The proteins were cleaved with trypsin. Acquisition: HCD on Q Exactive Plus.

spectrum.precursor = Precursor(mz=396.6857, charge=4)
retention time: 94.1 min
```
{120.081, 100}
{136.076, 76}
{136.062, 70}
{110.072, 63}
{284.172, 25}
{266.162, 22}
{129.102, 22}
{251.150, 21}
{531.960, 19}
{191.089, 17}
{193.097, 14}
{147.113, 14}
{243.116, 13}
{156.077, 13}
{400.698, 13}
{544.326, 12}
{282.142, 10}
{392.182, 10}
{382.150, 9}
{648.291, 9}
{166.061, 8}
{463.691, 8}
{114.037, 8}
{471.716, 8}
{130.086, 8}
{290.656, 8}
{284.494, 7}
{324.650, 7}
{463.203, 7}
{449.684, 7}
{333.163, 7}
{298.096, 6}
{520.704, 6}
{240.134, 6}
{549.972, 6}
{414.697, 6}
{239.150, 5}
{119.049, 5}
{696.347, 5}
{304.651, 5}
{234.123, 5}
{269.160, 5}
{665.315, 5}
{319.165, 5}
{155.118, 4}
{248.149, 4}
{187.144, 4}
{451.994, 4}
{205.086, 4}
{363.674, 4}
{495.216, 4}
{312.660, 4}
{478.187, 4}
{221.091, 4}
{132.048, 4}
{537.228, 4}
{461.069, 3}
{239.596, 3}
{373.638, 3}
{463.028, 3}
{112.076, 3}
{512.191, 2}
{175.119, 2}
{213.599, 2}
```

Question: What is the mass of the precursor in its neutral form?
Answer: 1582.714 Da, the result of (m/z minus 1.00728) times 4.

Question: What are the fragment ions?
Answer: 147.11 -> y1; 284.17 -> y2; 544.33 -> y4; 648.29 -> y10^2+; 213.60 -> b3^2+; 382.15 -> b6^2+; 463.69 -> b7^2+; 520.70 -> b8^2+; 129.10 -> y1-H2O; 130.09 -> y1-NH3; 266.16 -> y2-H2O; 205.09 -> b3-NH3^2+; 495.22 -> b4-H3PO4; 304.65 -> b5-H3PO4^2+; 665.32 -> b6-H3PO4; 333.16 -> b6-H3PO4^2+; 373.64 -> b6-NH3^2+; 414.70 -> b7-H3PO4^2+; 471.72 -> b8-H3PO4^2+; 512.19 -> b8-NH3^2+; 392.18 -> prec-H2O^4+; 193.10 -> int GY-CO; 221.09 -> int GY; 251.15 -> int IH; 298.10 -> int C[Carbamidomethyl]H; 110.07 -> imm H; 120.08 -> imm F; 136.08 -> imm Y

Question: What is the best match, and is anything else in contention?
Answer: KC[Carbamidomethyl]HS[Phospho]LGYNFIHK (99%)

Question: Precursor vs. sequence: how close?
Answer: The calculated m/z is 396.6852, so the error is +1.3 ppm.

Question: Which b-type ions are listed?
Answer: b3, b6, b7 and b8.

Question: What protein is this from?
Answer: Ras-specific guanine nucleotide-releasing factor RalGPS2 (RALGPS2, Q86X27), residues 340 to 351.